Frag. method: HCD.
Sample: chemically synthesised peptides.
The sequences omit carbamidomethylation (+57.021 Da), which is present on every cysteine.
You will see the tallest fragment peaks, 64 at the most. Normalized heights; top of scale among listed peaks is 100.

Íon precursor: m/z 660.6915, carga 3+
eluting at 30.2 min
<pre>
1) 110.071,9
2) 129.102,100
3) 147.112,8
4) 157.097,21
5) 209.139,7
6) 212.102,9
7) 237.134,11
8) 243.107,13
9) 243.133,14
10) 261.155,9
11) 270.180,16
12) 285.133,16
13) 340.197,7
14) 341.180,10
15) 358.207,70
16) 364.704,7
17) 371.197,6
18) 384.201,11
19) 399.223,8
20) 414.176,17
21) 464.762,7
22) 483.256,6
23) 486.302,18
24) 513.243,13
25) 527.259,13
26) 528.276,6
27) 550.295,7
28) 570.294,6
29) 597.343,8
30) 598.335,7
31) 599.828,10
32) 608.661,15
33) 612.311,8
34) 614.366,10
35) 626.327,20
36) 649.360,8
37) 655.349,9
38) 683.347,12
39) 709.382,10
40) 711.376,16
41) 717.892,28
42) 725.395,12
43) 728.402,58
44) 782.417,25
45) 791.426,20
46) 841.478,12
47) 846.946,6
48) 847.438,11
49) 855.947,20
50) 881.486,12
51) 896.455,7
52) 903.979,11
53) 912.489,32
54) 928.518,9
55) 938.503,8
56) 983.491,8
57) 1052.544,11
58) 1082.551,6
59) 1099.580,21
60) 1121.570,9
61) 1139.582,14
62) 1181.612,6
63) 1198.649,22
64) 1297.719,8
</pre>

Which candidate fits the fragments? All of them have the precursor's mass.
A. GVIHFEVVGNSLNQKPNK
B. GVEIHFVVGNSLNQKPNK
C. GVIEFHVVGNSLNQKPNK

Option C. The b and y ion matches total 27 for A, 27 for B and 30 for C.

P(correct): 0.99
Annotation:
110.071 → imm(H)
129.102 → a2+
147.112 → y1+
157.097 → b2+
209.139 → int(HV-CO)
212.102 → int(PN)
237.134 → int(HV)
243.107 → int(NQ)
243.133 → int(IE)
261.155 → y2+
270.180 → b3+
285.133 → int(FH)
340.197 → y3-H2O+
341.180 → y3-NH3+
358.207 → y3+
364.704 → y6++
384.201 → int(FHV)
399.223 → b4+
414.176 → int(EFH)
464.762 → y8++
486.302 → y4+
513.243 → int(EFHV)
527.259 → int(IEFH)
528.276 → b5-H2O+
550.295 → y10++
570.294 → b11++
599.828 → y11++
608.661 → y16+++
614.366 → y5+
649.360 → y12++
655.349 → a6+
683.347 → b6+
709.382 → y13-NH3++
711.376 → y6-NH3+
717.892 → y13++
728.402 → y6+
782.417 → b7+
791.426 → y14++
841.478 → y7+
846.946 → y15-H2O++
847.438 → y15-NH3++
855.947 → y15++
881.486 → b8+
903.979 → y16-NH3++
912.489 → y16++
928.518 → y8+
938.503 → b9+
1052.544 → b10+
1082.551 → y10-NH3+
1099.580 → y10+
1121.570 → b11-H2O+
1139.582 → b11+
1198.649 → y11+
1297.719 → y12+